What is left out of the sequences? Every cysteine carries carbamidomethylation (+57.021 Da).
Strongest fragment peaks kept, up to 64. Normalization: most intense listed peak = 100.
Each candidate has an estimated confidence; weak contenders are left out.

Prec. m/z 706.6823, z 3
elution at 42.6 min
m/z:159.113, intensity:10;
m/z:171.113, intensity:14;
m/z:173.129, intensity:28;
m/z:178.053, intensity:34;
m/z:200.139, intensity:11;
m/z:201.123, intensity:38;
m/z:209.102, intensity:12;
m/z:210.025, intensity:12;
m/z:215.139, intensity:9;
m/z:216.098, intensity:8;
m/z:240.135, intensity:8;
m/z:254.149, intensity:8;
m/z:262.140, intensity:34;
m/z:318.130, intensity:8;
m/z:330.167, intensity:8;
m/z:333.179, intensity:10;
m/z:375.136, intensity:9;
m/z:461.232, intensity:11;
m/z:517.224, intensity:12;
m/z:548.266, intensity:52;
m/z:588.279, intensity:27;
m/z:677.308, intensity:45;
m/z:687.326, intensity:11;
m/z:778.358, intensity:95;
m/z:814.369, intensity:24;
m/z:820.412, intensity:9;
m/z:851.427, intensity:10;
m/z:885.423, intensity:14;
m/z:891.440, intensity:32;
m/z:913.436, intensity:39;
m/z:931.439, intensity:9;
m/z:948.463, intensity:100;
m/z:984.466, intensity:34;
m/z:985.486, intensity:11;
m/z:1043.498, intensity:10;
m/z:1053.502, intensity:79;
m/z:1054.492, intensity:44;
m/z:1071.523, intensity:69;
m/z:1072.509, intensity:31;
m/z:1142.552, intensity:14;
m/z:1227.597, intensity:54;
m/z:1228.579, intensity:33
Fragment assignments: y2 at 262.14 | y3 at 333.18 | y4 at 461.23 | y5 at 548.27 | y6 at 677.31 | y7 at 778.36 | y8 at 891.44 | y9 at 948.46 | b2 at 201.12 | b5 at 588.28 | b7 at 814.37 | b8 at 913.44 | b9 at 984.47 | b10 at 1071.52 | b12 at 1227.60 | y9-NH3 at 931.44 | b10-H2O at 1053.50 | b16-H2O^2 at 820.41 | a2 at 173.13 | internal-VA at 171.11 | internal-AK at 200.14 | internal-LT at 215.14 | internal-SQ at 216.10 | internal-TES at 318.13
Possible peptides:
1. VTYSHPEVASVGLTESQAKD	0.99
Modified residues: none | Molecular formula: C91H144N24O34 | Calculated mass: 2117.0277 Da | Explained intensity: 74% | Measured neutral mass: 2117.025 Da

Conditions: The biological source of the sample is Amycolatopsis mediterranei S699. Protein cleavage by trypsin. Instrument of acquisition: Q Exactive.